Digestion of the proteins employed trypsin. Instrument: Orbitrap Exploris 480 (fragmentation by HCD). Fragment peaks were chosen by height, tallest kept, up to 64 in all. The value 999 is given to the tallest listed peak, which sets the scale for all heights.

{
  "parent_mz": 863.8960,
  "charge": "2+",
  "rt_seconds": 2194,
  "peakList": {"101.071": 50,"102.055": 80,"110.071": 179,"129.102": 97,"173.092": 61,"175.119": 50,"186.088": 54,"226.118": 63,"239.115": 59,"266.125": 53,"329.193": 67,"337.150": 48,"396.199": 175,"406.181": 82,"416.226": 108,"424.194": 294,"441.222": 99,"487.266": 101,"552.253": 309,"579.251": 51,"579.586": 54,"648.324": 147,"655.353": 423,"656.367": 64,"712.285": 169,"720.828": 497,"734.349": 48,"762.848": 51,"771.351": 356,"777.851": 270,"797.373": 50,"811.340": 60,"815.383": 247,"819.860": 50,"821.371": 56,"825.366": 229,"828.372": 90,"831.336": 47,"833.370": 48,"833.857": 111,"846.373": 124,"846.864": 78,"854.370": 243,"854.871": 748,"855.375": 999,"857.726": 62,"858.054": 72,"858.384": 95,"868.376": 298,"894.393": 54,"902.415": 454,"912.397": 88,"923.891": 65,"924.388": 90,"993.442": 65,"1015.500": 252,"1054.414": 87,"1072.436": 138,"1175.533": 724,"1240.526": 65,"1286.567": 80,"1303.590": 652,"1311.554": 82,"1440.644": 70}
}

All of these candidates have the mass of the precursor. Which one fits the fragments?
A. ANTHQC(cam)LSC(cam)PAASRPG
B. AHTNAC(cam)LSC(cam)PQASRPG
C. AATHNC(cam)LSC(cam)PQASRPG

Option A.

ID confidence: confident
Peak annotations:
| m/z | ion |
|---|---|
| 173.092 | y2 |
| 329.193 | y3 |
| 416.226 | y4 |
| 487.266 | y5 |
| 655.353 | y7 |
| 815.383 | y8 |
| 902.415 | y9 |
| 1015.500 | y10 |
| 1175.533 | y11 |
| 1303.590 | y12 |
| 1440.644 | y13 |
| 720.828 | y13²⁺ |
| 771.351 | y14²⁺ |
| 828.372 | y15²⁺ |
| 186.088 | b2 |
| 424.194 | b4 |
| 552.253 | b5 |
| 712.285 | b6 |
| 825.366 | b7 |
| 912.397 | b8 |
| 1072.436 | b9 |
| 1240.526 | b11 |
| 1311.554 | b12 |
| 777.851 | b14²⁺ |
| 797.373 | y8-H2O |
| 1286.567 | y12-NH3 |
| 819.860 | y15-NH3²⁺ |
| 406.181 | b4-H2O |
| 894.393 | b8-H2O |
| 1054.414 | b9-H2O |
| 396.199 | a4 |
| 855.375 | prec-NH3²⁺ |
| 239.115 | int(TH) |
| 266.125 | int(HQ) |
| 101.071 | immonium Q |
| 110.071 | immonium H |